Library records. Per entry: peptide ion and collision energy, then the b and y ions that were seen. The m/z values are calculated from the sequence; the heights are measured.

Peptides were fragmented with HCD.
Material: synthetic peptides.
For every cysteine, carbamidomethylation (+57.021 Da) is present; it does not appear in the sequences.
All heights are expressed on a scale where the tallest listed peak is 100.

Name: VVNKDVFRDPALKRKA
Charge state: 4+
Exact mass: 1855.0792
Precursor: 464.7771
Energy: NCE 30
Product m/z	Relative intensity	ion
392.264	100	y7²⁺
553.321	90	y14³⁺
586.344	48	y15³⁺
537.291	37	b9²⁺
708.410	36	y12²⁺
515.307	16	y13³⁺
199.144	15	b2
650.896	11	y11²⁺
772.457	11	y13²⁺
434.266	10	y11³⁺
783.520	8	y7
601.362	6	y10²⁺
556.309	5	b5
686.467	4	y6
829.478	4	y14²⁺
472.609	2	y12³⁺
313.187	1	b3
589.684	1	b15³⁺
$$$$

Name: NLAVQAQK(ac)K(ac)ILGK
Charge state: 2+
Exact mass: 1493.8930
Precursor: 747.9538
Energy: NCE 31
Product m/z	Relative intensity	ion
299.171	100	b3
228.134	96	b2
969.609	54	y8
1097.668	53	y9
204.134	37	y2
1196.736	37	y10
1267.773	28	y11
317.218	27	y3
600.408	20	y5
898.572	20	y7
770.513	19	y6
430.302	16	y4
398.240	14	b4
597.336	6	b6
147.113	5	y1
549.338	4	y9²⁺
895.500	4	b8
1065.605	4	b9
526.298	3	b5
1178.689	3	b10
598.872	2	y10²⁺
725.394	2	b7
$$$$